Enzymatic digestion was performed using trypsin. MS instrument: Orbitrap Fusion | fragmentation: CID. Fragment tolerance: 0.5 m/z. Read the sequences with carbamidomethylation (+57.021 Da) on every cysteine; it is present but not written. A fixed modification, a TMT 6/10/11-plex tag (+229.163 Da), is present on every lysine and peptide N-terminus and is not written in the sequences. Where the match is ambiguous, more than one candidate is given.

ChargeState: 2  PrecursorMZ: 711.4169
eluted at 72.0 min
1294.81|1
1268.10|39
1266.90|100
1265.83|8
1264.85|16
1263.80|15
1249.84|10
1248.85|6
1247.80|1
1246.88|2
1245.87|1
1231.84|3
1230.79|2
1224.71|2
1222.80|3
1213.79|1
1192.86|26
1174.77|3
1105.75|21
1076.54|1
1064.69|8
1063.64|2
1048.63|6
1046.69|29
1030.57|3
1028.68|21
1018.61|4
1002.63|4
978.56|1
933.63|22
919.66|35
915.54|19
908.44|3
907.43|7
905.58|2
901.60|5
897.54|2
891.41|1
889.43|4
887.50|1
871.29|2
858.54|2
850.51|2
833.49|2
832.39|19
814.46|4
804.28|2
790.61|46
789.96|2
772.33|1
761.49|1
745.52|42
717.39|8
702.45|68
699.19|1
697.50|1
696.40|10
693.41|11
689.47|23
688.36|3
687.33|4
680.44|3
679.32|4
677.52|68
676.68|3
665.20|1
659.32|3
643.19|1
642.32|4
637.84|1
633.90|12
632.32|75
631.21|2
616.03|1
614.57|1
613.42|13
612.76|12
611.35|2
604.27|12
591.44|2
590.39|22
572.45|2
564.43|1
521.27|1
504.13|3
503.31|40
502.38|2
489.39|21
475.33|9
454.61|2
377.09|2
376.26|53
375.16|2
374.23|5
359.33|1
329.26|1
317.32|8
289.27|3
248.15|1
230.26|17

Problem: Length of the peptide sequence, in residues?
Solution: 9 residues in total.

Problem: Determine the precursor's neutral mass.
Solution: Neutral mass: 1420.819 Da; formula: (m/z − 1.00728) × 2.

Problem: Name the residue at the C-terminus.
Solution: Lysine (K)

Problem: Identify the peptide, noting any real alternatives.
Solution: SGEEISTIK - confident, 99%

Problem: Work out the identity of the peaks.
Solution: 289.27 (a(1)), 317.32 (b(1)), 374.23 (b(2)), 375.16 (b(2) iso1), 376.26 (y(1)), 377.09 (y(1) iso1), 475.33 (a(3)), 489.39 (y(2)), 503.31 (b(3)), 504.13 (b(3) iso1), 590.39 (y(3)), 591.44 (y(3) iso1), 632.32 (b(4)), 677.52 (y(4)), 702.45 (p-H2O++), 717.39 (a(5)), 745.52 (b(5)), 790.61 (y(5)), 814.46 (b(6)-H2O), 832.39 (b(6)), 833.49 (b(6) iso1), 901.60 (y(6)-H2O), 915.54 (b(7)-H2O), 919.66 (y(6)), 933.63 (b(7)), 1018.61 (a(8)), 1028.68 (b(8)-H2O), 1030.57 (y(7)-H2O), 1046.69 (b(8)), 1048.63 (y(7)), 1105.75 (y(8))

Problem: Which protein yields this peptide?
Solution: DNA-directed RNA polymerase subunit beta (PAPYR_2188, A0ABQ8USS4), residues 1086 to 1094.

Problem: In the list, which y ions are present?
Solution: y1, y2, y3, y4, y5, y6, y7 and y8.

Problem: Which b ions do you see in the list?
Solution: b1, b2, b3, b4, b5, b6, b7 and b8.

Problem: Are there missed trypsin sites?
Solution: Zero missed sites.